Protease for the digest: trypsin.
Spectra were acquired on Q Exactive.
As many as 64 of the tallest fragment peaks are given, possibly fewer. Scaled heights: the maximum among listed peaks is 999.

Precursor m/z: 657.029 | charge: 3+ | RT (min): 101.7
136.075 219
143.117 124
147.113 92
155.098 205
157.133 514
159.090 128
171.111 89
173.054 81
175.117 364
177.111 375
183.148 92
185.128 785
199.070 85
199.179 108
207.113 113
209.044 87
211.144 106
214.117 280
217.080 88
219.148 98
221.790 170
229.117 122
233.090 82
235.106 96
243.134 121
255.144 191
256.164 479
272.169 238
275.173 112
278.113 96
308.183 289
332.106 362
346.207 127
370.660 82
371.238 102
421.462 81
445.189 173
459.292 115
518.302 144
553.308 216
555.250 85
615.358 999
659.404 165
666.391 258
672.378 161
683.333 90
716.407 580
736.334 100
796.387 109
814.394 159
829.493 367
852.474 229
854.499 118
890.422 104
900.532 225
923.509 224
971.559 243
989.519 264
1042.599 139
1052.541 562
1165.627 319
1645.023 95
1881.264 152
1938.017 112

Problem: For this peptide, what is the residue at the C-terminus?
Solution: Arginine (R).

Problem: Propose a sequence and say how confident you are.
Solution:
1. ALAVGTADDLAAAITPFVPR (99%)

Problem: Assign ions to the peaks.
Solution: 143.117 int(AV-CO), 157.133 a2+, 171.111 int(AV), 175.117 y1+, 185.128 b2+, 214.117 int(AAA), 229.117 int(DL), 255.144 y2-NH3+, 256.164 b3+, 272.169 y2+, 308.183 y5++, 371.238 y3+, 518.302 y4+, 615.358 y5+, 716.407 y6+, 796.387 b9-H2O+, 814.394 b9+, 829.493 y7+, 900.532 y8+, 971.559 y9+, 1042.599 y10+

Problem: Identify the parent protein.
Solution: PD-(D/E)XK endonuclease-like domain-containing protein (NITMOv2_2265, A0A0K2GCJ3), residues 173 to 192.

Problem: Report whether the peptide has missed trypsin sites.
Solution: The peptide contains none.